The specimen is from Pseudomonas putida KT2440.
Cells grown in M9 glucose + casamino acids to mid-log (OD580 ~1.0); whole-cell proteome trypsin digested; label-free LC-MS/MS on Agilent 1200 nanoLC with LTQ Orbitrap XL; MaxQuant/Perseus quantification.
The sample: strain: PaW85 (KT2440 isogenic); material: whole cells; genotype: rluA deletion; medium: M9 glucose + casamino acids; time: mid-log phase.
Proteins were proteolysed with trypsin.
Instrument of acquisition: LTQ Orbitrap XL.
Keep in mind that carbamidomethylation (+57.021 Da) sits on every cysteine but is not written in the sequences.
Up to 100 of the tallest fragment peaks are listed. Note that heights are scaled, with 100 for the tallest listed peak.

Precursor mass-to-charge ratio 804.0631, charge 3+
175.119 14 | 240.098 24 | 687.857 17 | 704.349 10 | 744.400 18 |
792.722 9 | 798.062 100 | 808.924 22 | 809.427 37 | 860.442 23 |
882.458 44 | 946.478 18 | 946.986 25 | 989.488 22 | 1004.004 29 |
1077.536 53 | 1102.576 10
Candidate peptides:
1. QQFDQFELFAATRPEQVAER, probability 90%
PTMs: none
Monoisotopic mass: 2409.1713 Da
Mass error: -1.6 ppm
Intensity explained: 85%
Bonds covered: 8 of 19
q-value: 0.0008
Protein match: Glycerate dehydrogenase (hprA, Q88PT6)
Organism: Pseudomonas putida
Observed mass: 2409.167 Da
Order not fixed by the main ion series: F9-E19
Peak assignments:
- y1 +R, 175.119
- y12²⁺, 687.857
- y13²⁺ +L, 744.400
- y14²⁺ +E, 808.924
- y15²⁺ +F, 882.458
- y16²⁺ +Q, 946.478
- y17²⁺ +D, 1004.004
- y18²⁺ +F, 1077.536
- b2-NH3, 240.098
- parent-H2O³⁺, 798.062
- y14²⁺+i, 809.427
- y16²⁺+i, 946.986